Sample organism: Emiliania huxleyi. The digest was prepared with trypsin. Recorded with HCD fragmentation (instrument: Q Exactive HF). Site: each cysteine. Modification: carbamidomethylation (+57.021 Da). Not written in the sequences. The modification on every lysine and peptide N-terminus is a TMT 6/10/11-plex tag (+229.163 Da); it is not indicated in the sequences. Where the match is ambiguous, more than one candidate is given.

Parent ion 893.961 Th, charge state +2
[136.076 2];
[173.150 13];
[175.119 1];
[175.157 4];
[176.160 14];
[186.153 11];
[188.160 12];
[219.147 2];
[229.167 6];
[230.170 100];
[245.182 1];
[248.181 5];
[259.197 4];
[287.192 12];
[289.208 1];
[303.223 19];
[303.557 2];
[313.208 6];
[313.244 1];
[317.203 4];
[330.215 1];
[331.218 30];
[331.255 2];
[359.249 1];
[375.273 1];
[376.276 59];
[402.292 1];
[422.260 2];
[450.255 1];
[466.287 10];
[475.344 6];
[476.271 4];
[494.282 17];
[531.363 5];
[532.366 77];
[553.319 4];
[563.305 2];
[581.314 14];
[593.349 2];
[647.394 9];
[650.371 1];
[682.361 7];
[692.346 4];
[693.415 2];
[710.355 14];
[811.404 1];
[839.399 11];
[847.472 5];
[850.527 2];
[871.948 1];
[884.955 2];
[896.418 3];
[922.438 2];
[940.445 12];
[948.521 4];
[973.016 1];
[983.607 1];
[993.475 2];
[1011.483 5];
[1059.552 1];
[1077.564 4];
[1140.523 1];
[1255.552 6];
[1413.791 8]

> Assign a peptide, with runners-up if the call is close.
{"TYSEETAEDGVK": "almost certain"}

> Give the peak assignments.
| m/z | ion |
|---|---|
| 136.076 | Y immonium |
| 230.170 | whole tag |
| 303.223 | a1 |
| 331.218 | b1 |
| 359.249 | y1-NH3 |
| 376.276 | y1 |
| 466.287 | a2 |
| 475.344 | y2 |
| 476.271 | b2-H2O |
| 494.282 | b2 |
| 532.366 | y3 |
| 553.319 | a3 |
| 563.305 | b3-H2O |
| 581.314 | b3 |
| 647.394 | y4 |
| 682.361 | a4 |
| 692.346 | b4-H2O |
| 710.355 | b4 |
| 811.404 | a5 |
| 839.399 | b5 |
| 847.472 | y6 |
| 884.955 | precursor-H2O++ |
| 922.438 | b6-H2O |
| 940.445 | b6 |
| 948.521 | y7 |
| 993.475 | b7-H2O |
| 1011.483 | b7 |
| 1059.552 | y8-H2O |
| 1077.564 | y8 |
| 1140.523 | b8 |
| 1255.552 | b9 |